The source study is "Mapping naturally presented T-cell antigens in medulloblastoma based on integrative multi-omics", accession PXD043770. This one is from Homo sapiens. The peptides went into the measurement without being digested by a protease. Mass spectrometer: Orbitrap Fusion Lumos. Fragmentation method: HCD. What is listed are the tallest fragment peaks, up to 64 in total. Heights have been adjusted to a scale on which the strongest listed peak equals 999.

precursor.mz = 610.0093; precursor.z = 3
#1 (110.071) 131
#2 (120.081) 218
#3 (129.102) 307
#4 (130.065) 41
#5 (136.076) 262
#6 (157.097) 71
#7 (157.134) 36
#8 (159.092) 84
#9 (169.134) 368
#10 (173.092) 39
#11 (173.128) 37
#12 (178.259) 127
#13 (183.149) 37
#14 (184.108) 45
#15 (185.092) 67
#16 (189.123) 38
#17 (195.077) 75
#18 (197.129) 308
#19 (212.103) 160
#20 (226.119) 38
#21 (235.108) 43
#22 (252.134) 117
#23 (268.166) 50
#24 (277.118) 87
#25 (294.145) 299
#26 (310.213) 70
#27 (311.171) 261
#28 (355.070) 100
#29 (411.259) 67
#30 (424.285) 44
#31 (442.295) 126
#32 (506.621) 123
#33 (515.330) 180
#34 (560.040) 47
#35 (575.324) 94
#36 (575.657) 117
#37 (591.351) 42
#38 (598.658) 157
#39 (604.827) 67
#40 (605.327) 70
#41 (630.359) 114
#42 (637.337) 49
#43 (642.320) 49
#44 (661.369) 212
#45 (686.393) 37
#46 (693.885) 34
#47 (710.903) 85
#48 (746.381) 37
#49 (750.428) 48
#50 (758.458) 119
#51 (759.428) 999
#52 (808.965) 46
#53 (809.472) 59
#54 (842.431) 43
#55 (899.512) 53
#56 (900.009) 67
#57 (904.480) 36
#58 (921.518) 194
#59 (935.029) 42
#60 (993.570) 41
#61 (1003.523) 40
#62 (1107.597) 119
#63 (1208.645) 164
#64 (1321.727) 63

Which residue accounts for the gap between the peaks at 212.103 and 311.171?
A difference of 99.068 is observed; it matches valine (V), residue mass 99.068.

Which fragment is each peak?
515.33 y4; 630.36 y5 +D; 758.46 y6 +K; 921.52 y7 +Y; 1107.60 y8 +W; 1208.65 y9 +T; 604.83 y9^2; 1321.73 y10 +I; 661.37 y10^2; 710.90 y11^2 +V; 759.43 y12^2 +P; 506.62 y12^3; 808.97 y13^2 +V; 212.10 b2 +NP; 311.17 b3 +V; 750.43 y12-18^2; 195.08 b2-17; 294.15 b3-17; 184.11 a2; 169.13 PV-28 internal; 197.13 PV internal; 310.21 PVI internal; 411.26 PVIT internal; 136.08 immonium Y; 159.09 immonium W; 605.33 y9^2 M+1; 809.47 y13^2 M+1

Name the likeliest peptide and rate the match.
NPVPVITWYKDNRLL
Estimated confidence: firm